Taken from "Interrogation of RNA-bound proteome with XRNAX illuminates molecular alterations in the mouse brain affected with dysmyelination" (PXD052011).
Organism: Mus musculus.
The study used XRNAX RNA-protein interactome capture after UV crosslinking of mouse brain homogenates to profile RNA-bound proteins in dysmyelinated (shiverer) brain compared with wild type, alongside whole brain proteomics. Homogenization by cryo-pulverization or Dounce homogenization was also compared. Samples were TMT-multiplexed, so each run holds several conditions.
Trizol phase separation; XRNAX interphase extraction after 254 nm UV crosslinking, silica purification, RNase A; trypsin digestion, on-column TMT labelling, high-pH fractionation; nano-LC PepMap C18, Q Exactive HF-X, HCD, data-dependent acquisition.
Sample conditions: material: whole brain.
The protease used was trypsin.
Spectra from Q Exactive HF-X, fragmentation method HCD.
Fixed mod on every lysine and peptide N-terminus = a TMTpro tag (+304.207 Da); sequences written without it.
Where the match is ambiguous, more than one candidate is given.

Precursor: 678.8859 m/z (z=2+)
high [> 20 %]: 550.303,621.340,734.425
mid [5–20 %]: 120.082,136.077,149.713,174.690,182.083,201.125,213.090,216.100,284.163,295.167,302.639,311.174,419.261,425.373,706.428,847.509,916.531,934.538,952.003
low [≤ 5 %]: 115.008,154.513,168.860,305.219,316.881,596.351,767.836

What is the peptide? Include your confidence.
NMALLSQLY (99%)

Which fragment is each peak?
m/z 136.077: immonium Y
m/z 182.083: y1
m/z 201.125: internal-LS
m/z 216.100: internal-SQ
m/z 295.167: y2
m/z 305.219: intact tag
m/z 419.261: b1
m/z 550.303: b2
m/z 621.340: b3
m/z 706.428: a4
m/z 734.425: b4
m/z 847.509: b5
m/z 916.531: b6-H2O
m/z 934.538: b6

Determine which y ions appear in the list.
y1 and y2.

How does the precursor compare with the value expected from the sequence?
With a calculated m/z of 678.8795, the error comes to +9.5 ppm.

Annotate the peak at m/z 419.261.
m/z 419.261, ion b1, the first residue (N), charge 1+.

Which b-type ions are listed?
b1, b2, b3, b4, b5 and b6.